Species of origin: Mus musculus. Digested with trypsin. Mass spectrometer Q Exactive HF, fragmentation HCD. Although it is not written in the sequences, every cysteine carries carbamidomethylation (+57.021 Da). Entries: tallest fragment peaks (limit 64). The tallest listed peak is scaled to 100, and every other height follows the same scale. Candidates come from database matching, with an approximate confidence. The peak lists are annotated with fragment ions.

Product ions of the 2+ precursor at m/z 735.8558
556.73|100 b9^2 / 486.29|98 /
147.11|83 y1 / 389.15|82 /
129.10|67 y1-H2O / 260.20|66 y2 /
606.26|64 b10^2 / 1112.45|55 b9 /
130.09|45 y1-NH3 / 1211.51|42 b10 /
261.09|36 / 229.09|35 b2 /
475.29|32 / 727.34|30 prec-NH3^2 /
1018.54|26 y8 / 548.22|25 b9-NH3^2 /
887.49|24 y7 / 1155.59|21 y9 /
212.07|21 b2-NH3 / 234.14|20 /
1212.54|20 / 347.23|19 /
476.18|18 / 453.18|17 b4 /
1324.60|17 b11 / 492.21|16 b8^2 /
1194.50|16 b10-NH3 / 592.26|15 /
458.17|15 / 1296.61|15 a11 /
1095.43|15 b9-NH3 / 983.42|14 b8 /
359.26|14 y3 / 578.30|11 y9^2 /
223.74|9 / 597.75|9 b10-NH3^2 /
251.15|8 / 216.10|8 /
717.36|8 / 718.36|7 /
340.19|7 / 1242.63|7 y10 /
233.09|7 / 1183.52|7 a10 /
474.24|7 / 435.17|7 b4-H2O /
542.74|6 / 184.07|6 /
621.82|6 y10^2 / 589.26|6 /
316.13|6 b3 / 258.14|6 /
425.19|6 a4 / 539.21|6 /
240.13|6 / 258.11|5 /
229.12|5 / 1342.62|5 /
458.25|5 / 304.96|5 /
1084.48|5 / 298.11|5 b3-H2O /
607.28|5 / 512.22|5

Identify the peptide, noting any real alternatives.
NNSHMNREEVIK - 0.99

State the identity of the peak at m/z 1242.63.
At m/z 1242.63: y10, corresponding to the last 10 residues (SHMNREEVIK), charge 1+.

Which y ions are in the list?
y1, y2, y3, y7, y8, y9 and y10.

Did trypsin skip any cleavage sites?
1 missed, following R7.